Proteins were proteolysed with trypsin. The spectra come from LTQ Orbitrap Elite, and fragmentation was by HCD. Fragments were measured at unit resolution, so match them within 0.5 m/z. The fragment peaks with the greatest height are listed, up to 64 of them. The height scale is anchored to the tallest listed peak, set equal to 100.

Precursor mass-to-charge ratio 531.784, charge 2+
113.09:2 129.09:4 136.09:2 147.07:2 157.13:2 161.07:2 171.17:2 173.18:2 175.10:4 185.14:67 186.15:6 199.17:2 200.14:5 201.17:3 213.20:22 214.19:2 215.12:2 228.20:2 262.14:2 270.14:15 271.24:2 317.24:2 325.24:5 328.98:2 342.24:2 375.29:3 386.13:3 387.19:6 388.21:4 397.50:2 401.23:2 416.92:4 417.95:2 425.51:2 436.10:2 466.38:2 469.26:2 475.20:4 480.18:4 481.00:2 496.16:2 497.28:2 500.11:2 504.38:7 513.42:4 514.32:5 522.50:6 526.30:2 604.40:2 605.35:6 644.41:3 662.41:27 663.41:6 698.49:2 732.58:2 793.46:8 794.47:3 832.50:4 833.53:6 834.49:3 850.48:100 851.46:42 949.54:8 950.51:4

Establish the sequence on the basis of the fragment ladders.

Precursor (2+) at m/z 531.784: neutral mass 1061.553 Da.

y ladder, starting at 19.018 for water plus a proton, read from the C-terminus:
y1 175.10: +156.08 = R
y2 262.14: +87.04 = S
y3 375.29: +113.15 = L/I
y4 504.38: +129.09 = E
y5 605.35: +100.97 = T
y6 662.41: +57.06 = G
y7 793.46: +131.05 = M
y8 850.48: +57.02 = G
y9 949.54: +99.06 = V
From: last y ion; to: whole peptide (MH+); difference: 113.02 = L/I

b series from the N-terminal end, starting value H+ (1.007):
b2 213.20: +212.19 = a gap that fits D + P, or L/I + V (order open)
b3 270.14: +56.94 = G
b4 401.23: +131.09 = M

The matched peptide reads LVGMGTELSR and has a calculated mass of 1061.554 Da. Note that the steps do not separate L from I.

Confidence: 0.99
Marked peaks: 850.48 = y8 | 185.14 = a2 | 851.46 = y8 13C | 662.41 = y6 | 213.20 = b2 | 270.14 = b3 | 949.54 = y9 | 793.46 = y7 | 504.38 = y4 | 663.41 = y6 13C | 833.53 = y8-NH3 | 605.35 = y5 | 832.50 = y8-H2O | 175.10 = y1 | 950.51 = y9 13C | 375.29 = y3 | 834.49 = y8-NH3 13C | 644.41 = y6-H2O | 794.47 = y7 13C | 401.23 = b4 | 262.14 = y2